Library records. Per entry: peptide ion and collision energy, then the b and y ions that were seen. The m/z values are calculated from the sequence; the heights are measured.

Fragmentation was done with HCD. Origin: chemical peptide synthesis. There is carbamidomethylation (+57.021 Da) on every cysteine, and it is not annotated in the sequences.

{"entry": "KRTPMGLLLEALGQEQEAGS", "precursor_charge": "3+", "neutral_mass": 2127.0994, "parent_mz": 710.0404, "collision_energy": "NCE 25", "peaks": [[106.050,0.233,"y1+"],[163.071,0.361,"y2+"],[234.108,0.122,"y3+"],[363.151,0.063,"y4+"],[392.729,0.069,"b7++"],[449.271,0.183,"b8++"],[505.813,0.197,"b9++"],[570.334,0.266,"b10++"],[605.852,0.349,"b11++"],[662.394,0.726,"b12++"],[690.905,0.095,"b13++"],[754.935,0.326,"b14++"],[784.450,0.040,"b7+"],[805.332,0.116,"y8+"],[819.456,0.412,"b15++"],[883.485,0.662,"b16++"],[948.006,1.000,"b17++"],[983.525,0.926,"b18++"],[1012.036,0.356,"b19++"],[1118.496,0.064,"y11+"]]}

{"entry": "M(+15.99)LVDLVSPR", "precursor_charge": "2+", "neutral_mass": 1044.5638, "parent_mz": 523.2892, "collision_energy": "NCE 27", "peaks": [[175.119,0.018,"y1+"],[261.127,0.535,"b2+"],[272.172,0.088,"y2+"],[359.204,0.379,"y3+"],[360.195,0.523,"b3+"],[393.229,0.011,"y7++"],[449.771,0.006,"y8++"],[458.272,0.307,"y4+"],[475.222,0.114,"b4+"],[571.356,0.246,"y5+"],[588.306,0.083,"b5+"],[686.383,1.000,"y6+"],[687.375,0.264,"b6+"],[774.407,0.014,"b7+"],[785.452,0.953,"y7+"],[898.536,0.094,"y8+"]]}

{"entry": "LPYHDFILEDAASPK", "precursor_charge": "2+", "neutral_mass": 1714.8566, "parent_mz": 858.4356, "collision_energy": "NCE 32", "peaks": [[147.113,0.143,"y1+"],[211.144,0.223,"b2+"],[244.166,1.000,"y2+"],[331.198,0.374,"y3+"],[374.207,0.058,"b3+"],[402.235,0.075,"y4+"],[443.727,0.012,"b7++"],[472.258,0.004,"y9++"],[473.272,0.231,"y5+"],[511.266,0.138,"b4+"],[564.790,0.017,"b9++"],[588.299,0.113,"y6+"],[622.303,0.132,"b10++"],[626.293,0.178,"b5+"],[657.822,0.026,"b11++"],[671.836,0.528,"y12++"],[693.340,0.003,"b12++"],[717.341,0.116,"y7+"],[736.856,0.006,"b13++"],[753.367,0.139,"y13++"],[773.362,0.206,"b6+"],[785.383,0.004,"b14++"],[801.894,0.431,"y14++"],[830.425,0.257,"y8+"],[886.446,0.192,"b7+"],[943.509,0.141,"y9+"],[999.530,0.069,"b8+"],[1090.578,0.231,"y10+"],[1128.572,0.047,"b9+"],[1205.605,0.313,"y11+"],[1243.599,0.084,"b10+"],[1314.636,0.054,"b11+"],[1342.664,0.140,"y12+"],[1385.674,0.058,"b12+"],[1472.706,0.072,"b13+"],[1505.727,0.105,"y13+"],[1602.780,0.008,"y14+"]]}

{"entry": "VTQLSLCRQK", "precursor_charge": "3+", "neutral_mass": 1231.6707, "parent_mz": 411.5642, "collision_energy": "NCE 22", "peaks": [[138.089,0.008,"y2++"],[147.113,0.007,"y1+"],[201.123,0.129,"b2+"],[275.171,0.003,"y2+"],[296.155,0.005,"y4++"],[329.182,0.010,"b3+"],[352.697,0.012,"y5++"],[396.213,0.057,"y6++"],[431.272,0.007,"y3+"],[442.266,0.003,"b4+"],[452.755,0.172,"y7++"],[479.761,0.001,"b8++"],[516.785,0.572,"y8++"],[543.790,0.001,"b9++"],[567.308,1.000,"y9++"],[591.303,0.022,"y4+"],[704.387,0.015,"y5+"],[791.419,0.053,"y6+"],[904.503,0.026,"y7+"]]}

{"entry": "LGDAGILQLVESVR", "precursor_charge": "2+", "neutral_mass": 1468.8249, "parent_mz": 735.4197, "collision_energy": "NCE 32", "peaks": [[171.113,0.120,"b2+"],[175.119,0.115,"y1+"],[286.140,0.325,"b3+"],[357.177,0.061,"b4+"],[361.219,0.147,"y3+"],[414.198,0.214,"b5+"],[490.262,0.125,"y4+"],[527.282,0.097,"b6+"],[589.330,0.208,"y5+"],[702.414,0.301,"y6+"],[830.473,0.518,"y7+"],[943.557,1.000,"y8+"],[1056.641,0.102,"y9+"],[1113.663,0.420,"y10+"],[1184.700,0.104,"y11+"]]}

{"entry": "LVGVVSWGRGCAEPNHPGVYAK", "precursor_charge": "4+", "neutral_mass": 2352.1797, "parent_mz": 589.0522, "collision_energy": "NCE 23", "peaks": [[147.113,0.012,"y1+"],[213.160,0.172,"b2+"],[270.181,0.050,"b3+"],[369.250,0.039,"b4+"],[468.318,0.014,"b5+"],[491.759,0.043,"y9++"],[537.303,0.010,"y5+"],[538.260,0.016,"y15+++"],[556.280,0.008,"y10++"],[586.306,0.012,"b11++"],[600.286,0.023,"y16+++"],[629.297,0.094,"y17+++"],[634.356,0.021,"y6+"],[662.320,0.256,"y18+++"],[695.343,0.040,"y19+++"],[700.325,0.016,"y13++"],[714.350,1.000,"y20+++"],[736.365,0.021,"b21+++"],[747.372,0.071,"y21+++"],[778.375,0.006,"y14++"],[791.893,0.005,"b15++"],[806.886,0.010,"y15++"],[943.442,0.021,"y17++"],[982.510,0.010,"y9+"],[992.976,0.008,"y18++"]]}

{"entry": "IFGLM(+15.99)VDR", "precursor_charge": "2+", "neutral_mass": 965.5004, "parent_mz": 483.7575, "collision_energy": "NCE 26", "peaks": [[175.119,0.041,"y1+"],[261.160,0.186,"b2+"],[268.628,0.008,"y4++"],[290.146,0.019,"y2+"],[318.181,0.089,"b3+"],[325.171,0.024,"y5++"],[353.681,0.021,"y6++"],[389.214,0.051,"y3+"],[427.215,0.276,"y7++"],[431.265,0.007,"b4+"],[536.250,0.138,"y4+"],[578.301,0.005,"b5+"],[649.334,0.056,"y5+"],[677.369,0.001,"b6+"],[706.355,1.000,"y6+"],[792.396,0.001,"b7+"],[853.424,0.313,"y7+"]]}

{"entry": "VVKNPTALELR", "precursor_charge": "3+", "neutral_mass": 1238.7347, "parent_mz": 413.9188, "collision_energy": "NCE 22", "peaks": [[175.119,0.023,"y1+"],[199.144,0.187,"b2+"],[265.668,0.144,"y4++"],[269.671,0.009,"b5++"],[288.203,0.182,"y2+"],[301.187,0.045,"y5++"],[320.195,0.189,"b6++"],[355.713,0.070,"b7++"],[400.237,0.079,"y7++"],[412.255,0.020,"b8++"],[417.246,0.326,"y3+"],[441.282,0.046,"b4+"],[457.259,0.044,"y8++"],[521.306,0.856,"y9++"],[530.330,0.488,"y4+"],[538.335,0.009,"b5+"],[570.840,0.453,"y10++"],[601.367,1.000,"y5+"],[639.382,0.034,"b6+"],[702.414,0.046,"y6+"],[710.420,0.113,"b7+"],[799.467,0.201,"y7+"],[913.510,0.121,"y8+"]]}

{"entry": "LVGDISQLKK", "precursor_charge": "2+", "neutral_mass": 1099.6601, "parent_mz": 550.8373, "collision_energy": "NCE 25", "peaks": [[147.113,0.055,"y1+"],[213.160,0.366,"b2+"],[270.181,0.030,"b3+"],[275.208,0.024,"y2+"],[358.737,0.009,"y6++"],[385.208,0.063,"b4+"],[388.292,0.012,"y3+"],[444.761,0.330,"y8++"],[494.295,0.241,"y9++"],[498.292,0.028,"b5+"],[516.350,0.015,"y4+"],[603.382,0.101,"y5+"],[713.383,0.007,"b7+"],[716.466,0.107,"y6+"],[826.467,0.024,"b8+"],[831.493,0.039,"y7+"],[888.515,1.000,"y8+"],[954.562,0.020,"b9+"],[987.583,0.064,"y9+"]]}

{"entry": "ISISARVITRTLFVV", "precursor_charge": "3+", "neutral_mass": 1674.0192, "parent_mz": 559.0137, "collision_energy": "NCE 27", "peaks": [[118.086,0.190,"y1+"],[201.123,0.184,"b2+"],[217.155,0.073,"y2+"],[314.207,0.049,"b3+"],[656.409,0.088,"b12++"],[681.417,0.285,"y12++"],[729.943,0.584,"b13++"],[737.959,0.681,"y13++"],[779.477,0.727,"b14++"],[781.475,1.000,"y14++"]]}

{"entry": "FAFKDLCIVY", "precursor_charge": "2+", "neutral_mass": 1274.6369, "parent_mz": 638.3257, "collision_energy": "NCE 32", "peaks": [[182.081,0.468,"y1+"],[219.113,0.177,"b2+"],[281.150,0.332,"y2+"],[361.697,0.009,"b6++"],[366.181,0.037,"b3+"],[441.713,0.205,"b7++"],[494.276,0.041,"b4+"],[498.255,0.015,"b8++"],[609.303,0.123,"b5+"],[722.387,0.245,"b6+"],[882.418,1.000,"b7+"],[910.470,0.016,"y7+"],[995.502,0.640,"b8+"],[1057.539,0.030,"y8+"],[1094.570,0.056,"b9+"]]}

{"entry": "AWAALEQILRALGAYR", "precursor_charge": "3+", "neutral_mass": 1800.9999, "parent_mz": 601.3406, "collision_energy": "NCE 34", "peaks": [[175.119,0.096,"y1+"],[258.124,0.199,"b2+"],[329.161,0.052,"b3+"],[400.198,0.009,"b4+"],[403.735,0.018,"y7++"],[409.219,0.011,"y3+"],[460.277,0.016,"y8++"],[466.241,0.030,"y4+"],[516.819,0.017,"y9++"],[579.325,0.031,"y5+"],[580.849,0.068,"y10++"],[645.370,0.158,"y11++"],[650.362,0.016,"y6+"],[701.912,0.190,"y12++"],[737.430,0.377,"y13++"],[772.949,1.000,"y14++"]]}

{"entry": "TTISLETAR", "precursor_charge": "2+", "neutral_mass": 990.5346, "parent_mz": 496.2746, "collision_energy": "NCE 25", "peaks": [[203.103,0.336,"b2+"],[246.156,0.011,"y2+"],[295.169,0.015,"y5++"],[316.187,0.025,"b3+"],[347.204,0.058,"y3+"],[395.227,0.144,"y7++"],[403.219,0.045,"b4+"],[445.751,0.020,"y8++"],[476.246,0.204,"y4+"],[589.330,0.235,"y5+"],[676.362,1.000,"y6+"],[789.446,0.738,"y7+"],[890.494,0.033,"y8+"]]}

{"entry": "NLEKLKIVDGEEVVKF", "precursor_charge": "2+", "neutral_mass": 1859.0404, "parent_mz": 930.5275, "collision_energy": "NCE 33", "peaks": [[166.086,0.048,"y1+"],[228.134,0.778,"b2+"],[294.181,1.000,"y2+"],[357.177,0.436,"b3+"],[393.250,0.179,"y3+"],[485.272,0.088,"b4+"],[492.318,0.053,"y4+"],[527.319,0.047,"b9++"],[598.356,0.438,"b5+"],[620.351,0.045,"b11++"],[621.361,0.057,"y5+"],[684.872,0.416,"b12++"],[726.451,0.152,"b6+"],[734.406,0.175,"b13++"],[807.425,0.160,"y7+"],[839.535,0.172,"b7+"],[922.452,0.121,"y8+"],[938.603,0.163,"b8+"],[1021.520,0.114,"y9+"],[1053.630,0.159,"b9+"],[1134.604,0.095,"y10+"],[1239.694,0.076,"b11+"],[1262.699,0.173,"y11+"],[1368.737,0.100,"b12+"],[1375.783,0.068,"y12+"],[1467.805,0.143,"b13+"],[1566.874,0.107,"b14+"]]}